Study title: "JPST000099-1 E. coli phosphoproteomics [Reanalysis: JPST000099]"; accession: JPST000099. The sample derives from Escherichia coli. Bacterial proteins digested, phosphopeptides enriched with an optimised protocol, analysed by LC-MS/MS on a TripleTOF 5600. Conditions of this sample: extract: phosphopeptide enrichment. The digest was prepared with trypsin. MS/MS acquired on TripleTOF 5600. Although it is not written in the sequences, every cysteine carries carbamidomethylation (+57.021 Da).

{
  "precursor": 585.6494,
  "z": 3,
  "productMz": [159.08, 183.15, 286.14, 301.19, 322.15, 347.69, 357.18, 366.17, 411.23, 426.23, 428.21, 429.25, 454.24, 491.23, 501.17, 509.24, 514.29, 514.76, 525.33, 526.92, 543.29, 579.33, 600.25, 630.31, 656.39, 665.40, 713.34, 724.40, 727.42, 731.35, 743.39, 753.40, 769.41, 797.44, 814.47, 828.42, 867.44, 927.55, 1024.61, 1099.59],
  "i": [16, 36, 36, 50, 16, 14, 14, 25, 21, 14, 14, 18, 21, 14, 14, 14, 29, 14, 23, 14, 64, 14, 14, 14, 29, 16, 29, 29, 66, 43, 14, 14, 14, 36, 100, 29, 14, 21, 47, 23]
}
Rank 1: N(+0.98)GLACITPISALNQPGK (confidence 0.85)
PTMs: deamidation on N1
Formula: C75H127N21O25S
Calculated mass: 1753.9033 Da
Precursor error: +13.1 ppm
Protein: Succinate dehydrogenase iron-sulfur subunit (sdhB, P07014)
Position in protein: 71-87
Organism: Escherichia coli
Neutral mass: 1753.926 Da
Peak labels: y3 (301.19), y4 (429.25), y5 (543.29), y6 (656.39), y7 (727.42), y9 (927.55), b3 (286.14), b4 (357.18), b6 (630.31), b7 (731.35), b7-H2O (713.34)